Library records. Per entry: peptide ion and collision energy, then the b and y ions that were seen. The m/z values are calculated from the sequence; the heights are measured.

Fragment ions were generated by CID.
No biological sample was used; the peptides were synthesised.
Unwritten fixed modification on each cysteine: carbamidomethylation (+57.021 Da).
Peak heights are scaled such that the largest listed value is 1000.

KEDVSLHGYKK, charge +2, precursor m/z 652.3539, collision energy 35
m/z 258.145 | int 20 | ion b2
m/z 275.208 | int 60 | ion y2
m/z 373.172 | int 800 | ion b3
m/z 405.211 | int 230 | ion b7++
m/z 416.737 | int 30 | ion y7++
m/z 433.722 | int 500 | ion b8++
m/z 438.271 | int 10 | ion y3
m/z 466.272 | int 150 | ion y8++
m/z 472.240 | int 1000 | ion b4
m/z 495.293 | int 20 | ion y4
m/z 515.254 | int 30 | ion b9++
m/z 523.785 | int 50 | ion y9++
m/z 559.272 | int 50 | ion b5
m/z 579.301 | int 90 | ion b10++
m/z 588.306 | int 830 | ion y10++
m/z 632.352 | int 50 | ion y5
m/z 745.436 | int 20 | ion y6
m/z 832.468 | int 930 | ion y7
m/z 866.437 | int 10 | ion b8
m/z 931.536 | int 130 | ion y8
m/z 1029.500 | int 200 | ion b9
m/z 1046.563 | int 20 | ion y9
m/z 1157.595 | int 530 | ion b10
m/z 1175.605 | int 70 | ion y10

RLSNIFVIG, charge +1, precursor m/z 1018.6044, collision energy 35
m/z 357.224 | int 48 | ion b3
m/z 471.267 | int 167 | ion b4
m/z 584.352 | int 60 | ion b5
m/z 731.420 | int 262 | ion b6
m/z 830.488 | int 536 | ion b7
m/z 943.572 | int 1000 | ion b8

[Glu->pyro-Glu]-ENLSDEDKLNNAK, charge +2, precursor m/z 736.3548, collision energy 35
m/z 218.150 | int 60 | ion y2
m/z 226.082 | int 50 | ion b2
m/z 332.193 | int 250 | ion y3
m/z 339.166 | int 480 | ion b3
m/z 344.211 | int 20 | ion y6++
m/z 401.725 | int 30 | ion y7++
m/z 426.198 | int 240 | ion b4
m/z 446.236 | int 530 | ion y4
m/z 457.199 | int 290 | ion b8++
m/z 466.246 | int 160 | ion y8++
m/z 513.741 | int 20 | ion b9++
m/z 523.759 | int 300 | ion y9++
m/z 541.225 | int 130 | ion b5
m/z 559.320 | int 780 | ion y5
m/z 567.275 | int 750 | ion y10++
m/z 570.762 | int 40 | ion b10++
m/z 623.817 | int 420 | ion y11++
m/z 627.784 | int 150 | ion b11++
m/z 663.302 | int 310 | ion b12++
m/z 670.268 | int 250 | ion b6
m/z 687.415 | int 1000 | ion y6
m/z 785.295 | int 280 | ion b7
m/z 802.442 | int 810 | ion y7
m/z 913.390 | int 190 | ion b8
m/z 931.484 | int 820 | ion y8
m/z 1026.474 | int 400 | ion b9
m/z 1046.511 | int 480 | ion y9
m/z 1133.543 | int 330 | ion y10
m/z 1140.517 | int 340 | ion b10
m/z 1254.560 | int 230 | ion b11
m/z 1325.597 | int 120 | ion b12

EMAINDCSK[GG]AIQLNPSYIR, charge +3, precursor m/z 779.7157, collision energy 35
m/z 261.090 | int 40 | ion b2
m/z 288.203 | int 40 | ion y2
m/z 318.179 | int 50 | ion y5++
m/z 332.127 | int 60 | ion b3
m/z 375.201 | int 30 | ion y6++
m/z 431.743 | int 20 | ion y7++
m/z 445.212 | int 50 | ion b4
m/z 451.266 | int 40 | ion y3
m/z 495.772 | int 60 | ion y8++
m/z 538.298 | int 60 | ion y4
m/z 552.314 | int 60 | ion y9++
m/z 559.254 | int 30 | ion b5
m/z 582.245 | int 10 | ion b9++
m/z 587.833 | int 20 | ion y10++
m/z 617.763 | int 60 | ion b10++
m/z 635.351 | int 1000 | ion y5
m/z 674.281 | int 140 | ion b6
m/z 708.902 | int 80 | ion y11++
m/z 738.334 | int 210 | ion b12++
m/z 749.394 | int 750 | ion y6
m/z 752.418 | int 120 | ion y12++
m/z 794.877 | int 30 | ion b13++
m/z 832.433 | int 100 | ion y13++
m/z 834.312 | int 60 | ion b7
m/z 851.898 | int 210 | ion b14++
m/z 862.478 | int 410 | ion y7
m/z 889.946 | int 180 | ion y14++
m/z 900.424 | int 30 | ion b15++
m/z 921.344 | int 50 | ion b8
m/z 943.940 | int 30 | ion b16++
m/z 946.968 | int 320 | ion y15++
m/z 990.537 | int 400 | ion y8
m/z 1003.510 | int 240 | ion y16++
m/z 1025.472 | int 40 | ion b17++
m/z 1039.028 | int 310 | ion y17++
m/z 1082.014 | int 20 | ion b18++
m/z 1103.621 | int 60 | ion y9
m/z 1104.549 | int 80 | ion y18++
m/z 1163.482 | int 30 | ion b9
m/z 1174.658 | int 20 | ion y10
m/z 1234.519 | int 50 | ion b10
m/z 1347.603 | int 20 | ion b11

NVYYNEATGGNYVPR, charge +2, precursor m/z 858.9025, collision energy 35
m/z 272.172 | int 590 | ion y2
m/z 371.240 | int 300 | ion y3
m/z 377.182 | int 220 | ion b3
m/z 432.222 | int 10 | ion y8++
m/z 534.303 | int 160 | ion y4
m/z 540.245 | int 70 | ion b4
m/z 589.283 | int 20 | ion y11++
m/z 648.346 | int 140 | ion y5
m/z 654.288 | int 60 | ion b5
m/z 670.815 | int 30 | ion y12++
m/z 705.368 | int 290 | ion y6
m/z 752.347 | int 740 | ion y13++
m/z 762.389 | int 720 | ion y7
m/z 783.331 | int 190 | ion b6
m/z 801.881 | int 80 | ion y14++
m/z 863.437 | int 180 | ion y8
m/z 934.474 | int 480 | ion y9
m/z 955.416 | int 170 | ion b8
m/z 1012.437 | int 70 | ion b9
m/z 1063.517 | int 200 | ion y10
m/z 1069.458 | int 60 | ion b10
m/z 1177.560 | int 380 | ion y11
m/z 1183.501 | int 100 | ion b11
m/z 1340.623 | int 310 | ion y12
m/z 1346.565 | int 310 | ion b12
m/z 1445.633 | int 1000 | ion b13
m/z 1503.686 | int 180 | ion y13
m/z 1542.686 | int 50 | ion b14

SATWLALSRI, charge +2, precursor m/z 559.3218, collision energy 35
m/z 288.203 | int 56 | ion y2
m/z 375.235 | int 74 | ion y3
m/z 429.763 | int 37 | ion y7++
m/z 446.203 | int 93 | ion b4
m/z 480.287 | int 111 | ion y8++
m/z 488.319 | int 74 | ion y4
m/z 493.775 | int 1000 | ion b9++
m/z 515.806 | int 148 | ion y9++
m/z 630.325 | int 37 | ion b6
m/z 672.440 | int 56 | ion y6
m/z 743.409 | int 74 | ion b7
m/z 830.441 | int 56 | ion b8
m/z 858.520 | int 19 | ion y7
m/z 986.542 | int 241 | ion b9

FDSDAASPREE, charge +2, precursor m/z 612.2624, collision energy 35
m/z 263.103 | int 130 | ion b2
m/z 277.103 | int 10 | ion y2
m/z 344.667 | int 50 | ion y6++
m/z 350.135 | int 70 | ion b3
m/z 433.204 | int 70 | ion y3
m/z 437.699 | int 20 | ion y8++
m/z 465.162 | int 330 | ion b4
m/z 474.215 | int 80 | ion b9++
m/z 481.215 | int 70 | ion y9++
m/z 530.257 | int 1000 | ion y4
m/z 536.199 | int 260 | ion b5
m/z 538.728 | int 400 | ion y10++
m/z 607.236 | int 20 | ion b6
m/z 617.289 | int 170 | ion y5
m/z 688.326 | int 630 | ion y6
m/z 694.268 | int 320 | ion b7
m/z 759.363 | int 240 | ion y7
m/z 874.390 | int 80 | ion y8
m/z 947.422 | int 150 | ion b9
m/z 961.422 | int 290 | ion y9
m/z 1076.464 | int 90 | ion b10

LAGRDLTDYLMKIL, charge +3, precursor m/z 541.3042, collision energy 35
m/z 185.128 | int 20 | ion b2
m/z 245.186 | int 40 | ion y2
m/z 309.206 | int 40 | ion y5++
m/z 313.685 | int 10 | ion b6++
m/z 364.208 | int 10 | ion b7++
m/z 373.281 | int 100 | ion y3
m/z 390.738 | int 80 | ion y6++
m/z 398.251 | int 30 | ion b4
m/z 421.722 | int 120 | ion b8++
m/z 448.252 | int 40 | ion y7++
m/z 498.775 | int 50 | ion y8++
m/z 503.254 | int 270 | ion b9++
m/z 504.321 | int 540 | ion y4
m/z 513.278 | int 140 | ion b5
m/z 559.796 | int 190 | ion b10++
m/z 617.405 | int 260 | ion y5
m/z 625.316 | int 60 | ion b11++
m/z 626.362 | int 40 | ion b6
m/z 689.363 | int 140 | ion b12++
m/z 719.392 | int 310 | ion y12++
m/z 727.410 | int 70 | ion b7
m/z 745.905 | int 1000 | ion b13++
m/z 754.911 | int 150 | ion y13++
m/z 780.469 | int 90 | ion y6
m/z 842.437 | int 90 | ion b8
m/z 895.496 | int 50 | ion y7
m/z 1005.500 | int 80 | ion b9
m/z 1118.584 | int 10 | ion b10
m/z 1249.625 | int 30 | ion b11

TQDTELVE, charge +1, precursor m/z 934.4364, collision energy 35
m/z 345.140 | int 20 | ion b3
m/z 446.188 | int 20 | ion b4
m/z 489.255 | int 10 | ion y4
m/z 575.231 | int 80 | ion b5
m/z 590.303 | int 10 | ion y5
m/z 688.315 | int 360 | ion b6
m/z 705.330 | int 10 | ion y6
m/z 787.383 | int 1000 | ion b7